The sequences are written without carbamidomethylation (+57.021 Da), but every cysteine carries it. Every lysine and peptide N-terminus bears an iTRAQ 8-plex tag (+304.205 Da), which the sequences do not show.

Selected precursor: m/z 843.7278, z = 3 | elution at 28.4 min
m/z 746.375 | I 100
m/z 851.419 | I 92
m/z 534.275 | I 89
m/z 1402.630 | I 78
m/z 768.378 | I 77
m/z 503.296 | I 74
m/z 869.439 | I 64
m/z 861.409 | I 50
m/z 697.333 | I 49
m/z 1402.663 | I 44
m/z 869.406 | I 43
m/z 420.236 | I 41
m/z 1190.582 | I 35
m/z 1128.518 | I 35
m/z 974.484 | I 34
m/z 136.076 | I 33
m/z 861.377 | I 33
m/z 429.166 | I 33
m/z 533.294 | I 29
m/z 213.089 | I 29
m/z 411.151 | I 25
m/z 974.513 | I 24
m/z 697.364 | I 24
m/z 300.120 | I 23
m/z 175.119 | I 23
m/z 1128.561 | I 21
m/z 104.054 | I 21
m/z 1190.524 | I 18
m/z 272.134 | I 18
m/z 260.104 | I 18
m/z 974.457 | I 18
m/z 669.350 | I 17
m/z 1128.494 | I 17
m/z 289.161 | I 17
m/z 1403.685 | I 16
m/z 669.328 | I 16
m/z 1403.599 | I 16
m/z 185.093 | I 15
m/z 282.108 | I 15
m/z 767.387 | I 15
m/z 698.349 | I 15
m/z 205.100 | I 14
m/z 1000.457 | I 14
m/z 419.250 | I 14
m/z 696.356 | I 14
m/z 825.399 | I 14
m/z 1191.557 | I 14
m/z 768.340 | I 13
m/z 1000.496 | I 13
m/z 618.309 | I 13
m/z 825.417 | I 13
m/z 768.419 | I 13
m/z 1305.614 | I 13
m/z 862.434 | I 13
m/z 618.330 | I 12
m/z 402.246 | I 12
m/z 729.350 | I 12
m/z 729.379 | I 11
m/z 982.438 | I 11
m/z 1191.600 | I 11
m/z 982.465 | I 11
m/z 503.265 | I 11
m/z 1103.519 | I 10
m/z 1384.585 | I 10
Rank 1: NNYATMQPDSEIDQDTINR (99%)
PTMs: only the fixed ones
Error: -5.5 ppm
Explained intensity: 44%
Bonds covered: 16 of 18
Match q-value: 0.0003
Organism: Felis catus
Marked peaks:
175.12	y1
289.16	y2
402.25	y3
503.30	y4
618.33	y5
746.38	y6
861.41	y7
974.48	y8
1103.52	y9
1190.58	y10
1305.61	y11
1402.63	y12
419.25	b1
533.29	b2
696.36	b3
767.39	b4
272.13	y2-NH3
729.35	y6-NH3
851.42	b5-NH3
982.47	b6-NH3
260.10	int(MQ)
282.11	int(PDS-H2O)
300.12	int(PDS)
104.05	imm M
136.08	imm Y

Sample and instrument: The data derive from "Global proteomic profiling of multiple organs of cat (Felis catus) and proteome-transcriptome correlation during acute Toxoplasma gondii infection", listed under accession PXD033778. Sample from Felis catus. Conditions of this sample: time: 7 days post-infection. Protease: trypsin. The mass spectrometer was TripleTOF 5600.